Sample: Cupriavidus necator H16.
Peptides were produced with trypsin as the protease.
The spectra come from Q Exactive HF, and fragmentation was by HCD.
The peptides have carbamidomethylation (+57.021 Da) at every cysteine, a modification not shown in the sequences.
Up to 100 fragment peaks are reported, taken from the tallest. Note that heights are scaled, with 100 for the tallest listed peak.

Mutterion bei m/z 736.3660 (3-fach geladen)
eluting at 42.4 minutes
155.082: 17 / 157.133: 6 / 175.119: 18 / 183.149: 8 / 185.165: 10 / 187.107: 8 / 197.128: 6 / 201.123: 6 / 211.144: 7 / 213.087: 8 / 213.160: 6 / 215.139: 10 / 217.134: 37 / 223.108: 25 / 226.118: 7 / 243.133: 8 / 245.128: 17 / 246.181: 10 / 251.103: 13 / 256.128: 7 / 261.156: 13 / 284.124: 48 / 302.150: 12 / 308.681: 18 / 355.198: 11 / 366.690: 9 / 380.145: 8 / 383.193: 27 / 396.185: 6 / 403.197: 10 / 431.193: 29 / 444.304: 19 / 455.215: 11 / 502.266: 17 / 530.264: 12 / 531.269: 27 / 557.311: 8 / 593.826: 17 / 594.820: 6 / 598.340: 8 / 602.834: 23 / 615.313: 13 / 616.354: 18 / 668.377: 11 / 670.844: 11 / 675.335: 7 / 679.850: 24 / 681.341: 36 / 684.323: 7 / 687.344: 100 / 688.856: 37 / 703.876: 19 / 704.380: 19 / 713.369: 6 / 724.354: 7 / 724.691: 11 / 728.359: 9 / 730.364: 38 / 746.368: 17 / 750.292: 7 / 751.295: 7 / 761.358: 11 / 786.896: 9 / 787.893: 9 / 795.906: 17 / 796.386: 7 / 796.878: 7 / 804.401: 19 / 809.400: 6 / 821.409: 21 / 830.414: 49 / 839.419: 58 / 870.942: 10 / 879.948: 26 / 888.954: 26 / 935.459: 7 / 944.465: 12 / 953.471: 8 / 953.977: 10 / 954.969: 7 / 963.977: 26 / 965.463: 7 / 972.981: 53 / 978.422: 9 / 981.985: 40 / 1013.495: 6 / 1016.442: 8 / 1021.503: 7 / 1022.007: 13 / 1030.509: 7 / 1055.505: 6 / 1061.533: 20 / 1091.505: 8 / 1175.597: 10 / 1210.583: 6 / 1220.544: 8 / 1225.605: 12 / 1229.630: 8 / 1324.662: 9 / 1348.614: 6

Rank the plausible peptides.
1) FPGEVSVDGDAFRVN[+0.9840]GDRIR 90%

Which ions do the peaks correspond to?
y1 = 175.119 | y3 = 444.304 | y5 = 616.354 | y5++ = 308.681 | y10++ = 602.834 | y12++ = 688.856 | y13++ = 746.368 | y14++ = 795.906 | y15++ = 839.419 | y16++ = 888.954 | y17++ = 953.471 | y18++ = 981.985 | y19++ = 1030.509 | y19+++ = 687.344 | b2 = 245.128 | b3 = 302.150 | b4 = 431.193 | b5 = 530.264 | y5-H2O = 598.340 | y6-H2O = 713.369 | y10-H2O++ = 593.826 | y12-H2O++ = 679.850 | y14-H2O++ = 786.896 | y15-H2O++ = 830.414 | y16-H2O++ = 879.948 | y17-H2O++ = 944.465 | y18-H2O++ = 972.981 | y19-H2O++ = 1021.503 | y19-NH3++ = 1022.007 | a2 = 217.134 | a4 = 403.197 | a5 = 502.266 | precursor-H2O+++ = 730.364 | int PG = 155.082 | int VS = 187.107 | int PGE = 284.124 | int PGEV = 383.193 | y17++ 13C = 953.977